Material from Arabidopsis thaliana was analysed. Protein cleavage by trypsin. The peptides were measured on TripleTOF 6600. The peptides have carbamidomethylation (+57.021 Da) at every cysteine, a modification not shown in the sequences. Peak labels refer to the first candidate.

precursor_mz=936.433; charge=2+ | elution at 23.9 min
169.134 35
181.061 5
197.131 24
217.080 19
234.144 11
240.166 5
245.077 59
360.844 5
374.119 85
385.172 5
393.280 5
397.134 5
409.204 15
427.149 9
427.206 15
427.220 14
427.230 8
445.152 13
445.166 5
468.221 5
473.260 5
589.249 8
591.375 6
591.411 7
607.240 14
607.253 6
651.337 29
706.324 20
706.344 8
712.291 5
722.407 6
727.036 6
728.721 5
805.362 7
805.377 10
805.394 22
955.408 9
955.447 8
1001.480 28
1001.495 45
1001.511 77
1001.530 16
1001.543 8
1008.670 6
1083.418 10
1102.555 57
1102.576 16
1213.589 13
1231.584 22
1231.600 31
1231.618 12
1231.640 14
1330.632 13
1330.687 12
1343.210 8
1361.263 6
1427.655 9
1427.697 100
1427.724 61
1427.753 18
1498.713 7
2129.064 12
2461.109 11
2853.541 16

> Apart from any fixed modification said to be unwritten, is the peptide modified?
No modifications to list.

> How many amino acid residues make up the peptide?
Number of residues: 17.

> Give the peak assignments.
y2 234.144
y5 607.253
y6 706.324
y7 805.394
y9 1001.511
y10 1102.555
y11 1231.600
y12 1330.687
y13 1427.724
b2 245.077
b3 374.119
b4 445.152
y5-H2O 589.249
y11-H2O 1213.589
b4-H2O 427.149
a2 217.080
int PVET 427.220

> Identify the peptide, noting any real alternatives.
1) DEEAPVETPVVVEDESK | very high

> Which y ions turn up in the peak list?
y2, y5, y6, y7, y9, y10, y11, y12 and y13.

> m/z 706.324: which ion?
It is y6 at m/z 706.324: the last 6 residues (VEDESK), charge 1+.

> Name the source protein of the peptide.
Cytosolic calcium-binding protein 1 (CCaP1, Q9SXE9), residues 83 to 99.

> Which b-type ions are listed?
b2, b3 and b4.